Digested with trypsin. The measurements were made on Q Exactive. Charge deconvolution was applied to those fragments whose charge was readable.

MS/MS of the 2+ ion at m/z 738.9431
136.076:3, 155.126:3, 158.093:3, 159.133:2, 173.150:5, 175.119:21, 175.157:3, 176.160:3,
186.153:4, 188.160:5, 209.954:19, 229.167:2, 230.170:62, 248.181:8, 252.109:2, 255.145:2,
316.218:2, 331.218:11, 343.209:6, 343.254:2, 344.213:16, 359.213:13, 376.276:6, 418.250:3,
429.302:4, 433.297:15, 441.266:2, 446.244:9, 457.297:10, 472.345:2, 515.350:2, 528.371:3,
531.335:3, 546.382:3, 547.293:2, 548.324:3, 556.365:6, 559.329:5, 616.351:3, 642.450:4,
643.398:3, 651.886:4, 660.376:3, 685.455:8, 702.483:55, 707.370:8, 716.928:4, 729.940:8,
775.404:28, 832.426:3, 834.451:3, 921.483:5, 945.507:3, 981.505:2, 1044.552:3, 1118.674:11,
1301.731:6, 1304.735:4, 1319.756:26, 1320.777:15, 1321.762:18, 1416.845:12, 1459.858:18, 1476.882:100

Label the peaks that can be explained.
y(1) +R 175.119
y(4) +GIK(+229.16) 702.483
y(8) 1118.674
b(1) +(+229.16)-E 359.213
b(2) +S 446.244
b(3) +L 559.329
b(4) +T 660.376
b(5) +D 775.404
b(6) +G 832.426
b(7) +I 945.507
b(8)^2+ +K(+229.16) 651.886
y(1)-NH3 158.093
y(2)-NH3 515.350
y(4)-NH3 685.455
a(1) 331.218
a(2) 418.250
a(3) 531.335
precursor-H2O^2+ 729.940
precursor 1476.882
internal GIK(+229.16) 528.371
internal DGIK(+229.16) 643.398
tag ion 230.170

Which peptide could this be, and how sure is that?
(+229.16)-ESLTDGIK(+229.16)R
How sure: 99%
Other contenders: nothing close

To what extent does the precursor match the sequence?
Computed m/z 738.9429, giving +0.2 ppm error.

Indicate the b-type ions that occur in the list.
b1, b2, b3, b4, b5, b6, b7 and b8.